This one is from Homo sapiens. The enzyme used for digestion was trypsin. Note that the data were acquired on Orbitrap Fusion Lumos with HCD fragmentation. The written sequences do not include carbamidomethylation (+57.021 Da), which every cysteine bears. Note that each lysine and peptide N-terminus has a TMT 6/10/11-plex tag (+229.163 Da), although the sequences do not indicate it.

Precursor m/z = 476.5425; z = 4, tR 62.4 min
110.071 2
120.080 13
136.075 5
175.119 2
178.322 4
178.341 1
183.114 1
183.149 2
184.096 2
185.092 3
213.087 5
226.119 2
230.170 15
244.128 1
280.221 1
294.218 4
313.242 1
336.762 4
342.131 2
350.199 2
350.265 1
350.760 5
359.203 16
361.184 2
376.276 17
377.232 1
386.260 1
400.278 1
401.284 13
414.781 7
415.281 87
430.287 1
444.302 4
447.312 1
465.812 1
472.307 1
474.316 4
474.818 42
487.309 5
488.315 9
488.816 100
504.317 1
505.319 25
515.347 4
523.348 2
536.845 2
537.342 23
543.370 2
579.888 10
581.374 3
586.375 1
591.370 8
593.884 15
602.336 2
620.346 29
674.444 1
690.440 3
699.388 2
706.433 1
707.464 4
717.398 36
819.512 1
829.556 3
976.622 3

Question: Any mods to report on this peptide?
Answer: No, none to report.

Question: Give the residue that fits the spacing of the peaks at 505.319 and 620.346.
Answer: The gap is 115.027, which matches aspartate (D), residue mass 115.027.

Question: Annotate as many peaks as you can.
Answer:
- 376.276: y1+ +K
- 505.319: y2+ +E
- 620.346: y3+ +D
- 717.398: y4+ +P
- 359.203: y4++
- 294.218: b1++ +K
- 350.760: b2++ +I
- 829.556: b3+ +E
- 415.281: b3++
- 976.622: b4+ +F
- 488.816: b4++
- 537.342: b5++ +P
- 593.884: b6++ +L
- 487.309: y2-H2O+
- 602.336: y3-H2O+
- 699.388: y4-H2O+
- 350.199: y4-H2O++
- 185.092: internal-PD-CO
- 213.087: internal-PD
- 342.131: internal-PDE
- 120.080: imm. F
- 230.170: whole tag

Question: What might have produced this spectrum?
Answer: KIEFPLPDEK 99%

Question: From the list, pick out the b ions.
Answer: b1, b2, b3, b4, b5 and b6.